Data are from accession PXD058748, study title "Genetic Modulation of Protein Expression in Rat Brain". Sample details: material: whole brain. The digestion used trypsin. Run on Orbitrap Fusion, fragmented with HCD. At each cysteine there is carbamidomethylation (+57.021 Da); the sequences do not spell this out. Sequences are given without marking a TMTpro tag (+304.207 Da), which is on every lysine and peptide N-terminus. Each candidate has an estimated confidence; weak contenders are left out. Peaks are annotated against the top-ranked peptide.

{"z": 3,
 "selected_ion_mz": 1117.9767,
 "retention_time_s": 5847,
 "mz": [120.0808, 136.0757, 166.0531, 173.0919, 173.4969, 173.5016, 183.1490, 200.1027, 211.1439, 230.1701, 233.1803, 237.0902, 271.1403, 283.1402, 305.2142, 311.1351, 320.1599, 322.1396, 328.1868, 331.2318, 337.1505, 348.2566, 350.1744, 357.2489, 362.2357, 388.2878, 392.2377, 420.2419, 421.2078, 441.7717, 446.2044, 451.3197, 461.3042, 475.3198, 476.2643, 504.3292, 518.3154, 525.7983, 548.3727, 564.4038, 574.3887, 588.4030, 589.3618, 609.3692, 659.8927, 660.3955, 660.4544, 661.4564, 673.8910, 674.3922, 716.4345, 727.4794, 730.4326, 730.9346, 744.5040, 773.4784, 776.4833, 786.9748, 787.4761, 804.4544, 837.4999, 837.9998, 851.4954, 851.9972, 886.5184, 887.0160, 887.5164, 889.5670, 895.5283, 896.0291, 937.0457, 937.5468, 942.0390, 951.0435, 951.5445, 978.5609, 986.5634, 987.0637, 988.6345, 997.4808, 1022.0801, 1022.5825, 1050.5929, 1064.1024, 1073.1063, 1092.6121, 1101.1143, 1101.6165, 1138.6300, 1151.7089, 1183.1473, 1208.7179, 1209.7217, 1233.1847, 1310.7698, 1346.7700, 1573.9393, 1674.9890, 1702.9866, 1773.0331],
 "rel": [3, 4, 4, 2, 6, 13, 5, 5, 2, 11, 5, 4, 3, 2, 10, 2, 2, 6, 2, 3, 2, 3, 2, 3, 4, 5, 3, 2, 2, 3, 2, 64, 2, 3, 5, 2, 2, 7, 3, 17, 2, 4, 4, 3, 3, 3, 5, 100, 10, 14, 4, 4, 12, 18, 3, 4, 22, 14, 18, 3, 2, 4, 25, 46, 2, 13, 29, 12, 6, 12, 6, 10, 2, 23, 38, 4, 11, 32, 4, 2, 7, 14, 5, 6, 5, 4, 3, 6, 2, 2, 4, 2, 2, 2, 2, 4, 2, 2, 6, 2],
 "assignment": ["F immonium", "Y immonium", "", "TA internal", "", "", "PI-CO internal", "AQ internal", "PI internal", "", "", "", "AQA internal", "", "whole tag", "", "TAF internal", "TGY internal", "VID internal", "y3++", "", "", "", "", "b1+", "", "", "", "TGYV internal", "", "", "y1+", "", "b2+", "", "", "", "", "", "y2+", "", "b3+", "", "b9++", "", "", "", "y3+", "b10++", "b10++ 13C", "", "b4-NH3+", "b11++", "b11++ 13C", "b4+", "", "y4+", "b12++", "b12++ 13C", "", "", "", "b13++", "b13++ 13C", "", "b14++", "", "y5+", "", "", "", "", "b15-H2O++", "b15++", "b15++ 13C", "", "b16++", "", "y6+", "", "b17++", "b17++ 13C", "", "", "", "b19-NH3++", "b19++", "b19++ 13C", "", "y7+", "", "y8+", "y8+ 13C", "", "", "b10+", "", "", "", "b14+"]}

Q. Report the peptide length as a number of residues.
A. Residues: 26.

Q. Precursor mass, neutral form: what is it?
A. 3350.908 Da, the result of (m/z minus 1.00728) times 3.

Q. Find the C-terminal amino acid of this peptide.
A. K, lysine.

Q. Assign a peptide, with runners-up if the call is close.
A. GIIRPGTAFELLEAQAATGYVIDPIK
Confidence: 0.99

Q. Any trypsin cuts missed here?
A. Zero.

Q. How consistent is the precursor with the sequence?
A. Since the calculated m/z is 1117.9772, the error works out to -0.5 ppm.

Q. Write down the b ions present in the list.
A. b1, b2, b3, b4, b9, b10, b11, b12, b13, b14, b15, b16, b17 and b19.

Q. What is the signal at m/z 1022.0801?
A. The annotation at m/z 1022.0801 is b17++, which stands for the first 17 residues (GIIRPGTAFELLEAQAA), charge 2+.